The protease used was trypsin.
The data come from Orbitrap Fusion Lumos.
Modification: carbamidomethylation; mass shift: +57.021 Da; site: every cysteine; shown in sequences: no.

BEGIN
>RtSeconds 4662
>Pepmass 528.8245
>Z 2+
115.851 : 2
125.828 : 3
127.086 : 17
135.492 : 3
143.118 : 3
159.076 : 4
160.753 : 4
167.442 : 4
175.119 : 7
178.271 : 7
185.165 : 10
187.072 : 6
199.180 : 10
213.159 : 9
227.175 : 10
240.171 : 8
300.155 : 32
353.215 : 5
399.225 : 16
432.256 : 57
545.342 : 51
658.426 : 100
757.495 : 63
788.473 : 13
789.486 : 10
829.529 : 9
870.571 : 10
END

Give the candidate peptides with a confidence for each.
ADIVLLGISR [very strong, 99%]

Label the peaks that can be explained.
159.08 a2, 175.12 y1, 185.17 internal-IV-28, 187.07 b2, 199.18 internal-LL-28, 213.16 internal-IV, 227.18 internal-LL, 300.16 b3, 399.23 b4, 432.26 y4, 545.34 y5, 658.43 y6, 757.50 y7, 870.57 y8

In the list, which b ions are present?
b2, b3 and b4.

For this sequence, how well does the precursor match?
Theoretical m/z 528.8242; mass error +0.5 ppm.

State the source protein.
Putative pyruvate, phosphate dikinase regulatory protein (O05337), residues 145 to 154 (not unique: other genes encoding it, 2).